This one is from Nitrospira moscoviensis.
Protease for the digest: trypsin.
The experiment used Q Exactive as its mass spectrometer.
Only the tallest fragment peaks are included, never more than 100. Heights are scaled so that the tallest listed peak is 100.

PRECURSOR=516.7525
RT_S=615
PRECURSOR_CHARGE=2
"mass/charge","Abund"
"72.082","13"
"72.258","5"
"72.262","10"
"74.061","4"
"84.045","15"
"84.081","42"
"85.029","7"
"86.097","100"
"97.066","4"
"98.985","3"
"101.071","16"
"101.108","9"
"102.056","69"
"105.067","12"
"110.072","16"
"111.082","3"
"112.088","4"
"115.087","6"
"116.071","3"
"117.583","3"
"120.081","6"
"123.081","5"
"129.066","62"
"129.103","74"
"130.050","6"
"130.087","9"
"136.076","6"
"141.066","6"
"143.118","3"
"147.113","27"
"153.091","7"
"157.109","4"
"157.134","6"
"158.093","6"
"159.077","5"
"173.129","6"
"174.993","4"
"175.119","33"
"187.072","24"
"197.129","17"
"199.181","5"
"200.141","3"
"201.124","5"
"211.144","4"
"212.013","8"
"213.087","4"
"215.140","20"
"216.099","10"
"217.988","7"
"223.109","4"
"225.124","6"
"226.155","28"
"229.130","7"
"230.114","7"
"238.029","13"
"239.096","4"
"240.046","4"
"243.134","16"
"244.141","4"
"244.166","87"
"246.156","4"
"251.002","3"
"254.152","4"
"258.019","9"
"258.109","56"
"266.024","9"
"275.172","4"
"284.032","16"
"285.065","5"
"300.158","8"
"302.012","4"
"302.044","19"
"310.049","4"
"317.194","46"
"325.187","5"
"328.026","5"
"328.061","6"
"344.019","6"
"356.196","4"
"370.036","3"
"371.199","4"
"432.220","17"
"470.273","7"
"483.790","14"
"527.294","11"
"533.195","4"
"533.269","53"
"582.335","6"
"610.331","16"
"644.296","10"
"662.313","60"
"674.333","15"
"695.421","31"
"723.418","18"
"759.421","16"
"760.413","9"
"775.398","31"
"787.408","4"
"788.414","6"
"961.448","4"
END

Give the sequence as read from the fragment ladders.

The 2+ precursor ion, m/z 516.7525, has neutral mass 1031.490 Da.

y ladder, starting at 19.018 for water plus a proton, read from the C-terminus:
y1 175.119: +156.101 = R
y2 246.156: +71.037 = A
y3 317.194: +71.038 = A
y4 432.220: +115.026 = D
y5 533.269: +101.049 = T
y6 662.313: +129.044 = E
y7 775.398: +113.085 = L/I
From the last y ion to the intact peptide (MH+): 257.10 = a mass that would fit A + W, or E + Q

b series read N-terminus first; origin at a proton (1.007):
b? 129.066: +128.059 = a mass that would fit Q, or A + G
b? 258.109: +129.043 = E

Reading, N- to C-terminus: {128.059}ELETDAAR (unresolved stretches are given as masses). Any L could be I.

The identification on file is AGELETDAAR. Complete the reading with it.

AG weighs 128.059, for the gap of 128.059.
Total: 1031.488 Da calculated, 1031.490 Da from the precursor.

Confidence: very high
Matched peaks: 175.119 is y1; 246.156 is y2; 317.194 is y3; 432.220 is y4; 533.269 is y5; 662.313 is y6; 775.398 is y7; 129.066 is b2; 258.109 is b3; 157.109 is y1-H2O; 158.093 is y1-NH3; 229.130 is y2-NH3; 644.296 is y6-H2O; 101.071 is a2; 230.114 is a3; 300.158 is internal-GEL; 74.061 is imm(T); 84.045 is imm(E-H2O); 86.097 is imm(L/I); 102.056 is imm(E); 112.088 is imm(R-NH3)